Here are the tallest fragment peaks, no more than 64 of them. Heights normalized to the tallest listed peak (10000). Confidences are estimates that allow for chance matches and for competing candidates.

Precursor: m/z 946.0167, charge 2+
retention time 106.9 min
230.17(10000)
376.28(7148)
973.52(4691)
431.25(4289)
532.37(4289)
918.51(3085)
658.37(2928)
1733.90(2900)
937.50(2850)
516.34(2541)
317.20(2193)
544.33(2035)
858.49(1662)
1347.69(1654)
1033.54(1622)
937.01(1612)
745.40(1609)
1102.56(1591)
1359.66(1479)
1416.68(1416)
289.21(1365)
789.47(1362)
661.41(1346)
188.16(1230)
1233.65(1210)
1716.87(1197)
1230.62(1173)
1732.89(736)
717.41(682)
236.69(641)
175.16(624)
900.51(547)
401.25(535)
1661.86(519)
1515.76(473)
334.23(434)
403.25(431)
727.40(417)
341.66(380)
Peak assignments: 230.17 = whole tag; 289.21 = a1; 317.20 = b1; 376.28 = y1; 403.25 = a2; 431.25 = b2; 516.34 = a3; 532.37 = y3; 544.33 = b3; 658.37 = b4; 661.41 = y4; 717.41 = a5; 727.40 = b5-H2O; 745.40 = b5; 789.47 = y5; 858.49 = b6; 900.51 = y6-H2O; 918.51 = y6; 937.01 = parent-H2O++; 937.50 = parent-NH3++; 973.52 = b7; 1033.54 = y7; 1102.56 = b8; 1230.62 = b9; 1233.65 = y9; 1347.69 = y10; 1359.66 = b10; 1416.68 = b11; 1515.76 = b12
Candidate sequences:
* [TMT6plex]-SNLNSLDEQEGVK[TMT6plex]	0.99
PTMs: a TMT 6/10/11-plex tag on the N-terminus and a TMT 6/10/11-plex tag on K13
Chemical formula: C74[13C]8H137N19[15N]2O29
Calculated monoisotopic mass: 1890.0100 Da
Share of listed intensity explained: 88%
Bonds covered: 12 of 12
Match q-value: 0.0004

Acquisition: Proteins were digested with trypsin. Instrument used: Q Exactive HF.